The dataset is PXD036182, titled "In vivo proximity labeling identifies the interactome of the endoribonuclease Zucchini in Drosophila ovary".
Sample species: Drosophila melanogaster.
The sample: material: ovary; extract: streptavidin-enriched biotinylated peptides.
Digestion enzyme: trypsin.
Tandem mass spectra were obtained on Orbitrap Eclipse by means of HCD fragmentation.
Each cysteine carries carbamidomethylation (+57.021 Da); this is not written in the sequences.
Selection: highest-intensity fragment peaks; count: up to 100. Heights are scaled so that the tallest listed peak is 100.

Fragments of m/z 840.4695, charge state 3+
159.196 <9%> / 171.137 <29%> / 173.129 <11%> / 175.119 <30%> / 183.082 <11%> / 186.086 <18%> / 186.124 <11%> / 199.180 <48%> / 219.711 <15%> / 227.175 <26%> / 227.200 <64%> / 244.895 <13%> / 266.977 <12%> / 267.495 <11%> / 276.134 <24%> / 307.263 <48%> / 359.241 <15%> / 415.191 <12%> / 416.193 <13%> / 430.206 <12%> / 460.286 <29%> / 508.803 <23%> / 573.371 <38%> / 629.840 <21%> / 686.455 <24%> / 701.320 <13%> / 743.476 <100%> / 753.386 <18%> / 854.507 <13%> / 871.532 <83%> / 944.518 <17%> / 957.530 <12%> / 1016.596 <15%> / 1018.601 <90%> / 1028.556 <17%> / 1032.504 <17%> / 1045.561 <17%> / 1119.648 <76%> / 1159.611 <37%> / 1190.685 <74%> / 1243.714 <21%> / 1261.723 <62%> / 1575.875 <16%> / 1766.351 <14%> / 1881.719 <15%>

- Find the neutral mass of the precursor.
  A neutral mass of 2518.387 Da follows from (m/z − 1.00728) × 3.

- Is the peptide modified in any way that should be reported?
  No modifications to list.

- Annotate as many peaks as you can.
  175.119 [y1 +R]; 359.241 [y3 +AL]; 460.286 [y4 +T]; 573.371 [y5 +I]; 686.455 [y6 +I]; 743.476 [y7 +G]; 871.532 [y8 +Q]; 1018.601 [y9 +F]; 1119.648 [y10 +T]; 1190.685 [y11 +A]; 1261.723 [y12 +A]; 1575.875 [y15 +TNV]; 227.175 [b2 +LI]; 944.518 [b10]; 1045.561 [b11 +T]; 1159.611 [b12 +N]; 854.507 [y8-17]; 1243.714 [y12-18]; 199.180 [a2]; 186.086 [internal AN]; 276.134 [internal FQ]

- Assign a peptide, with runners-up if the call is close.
  LITGGGIANFTNVAATFQGIITALR
Match probability: 99%

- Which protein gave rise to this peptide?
  ATP-citrate synthase (Q6AWP8), residues 340 to 364; it is shared, with other genes numbering 1.

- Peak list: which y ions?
  y1, y3, y4, y5, y6, y7, y8, y9, y10, y11, y12 and y15.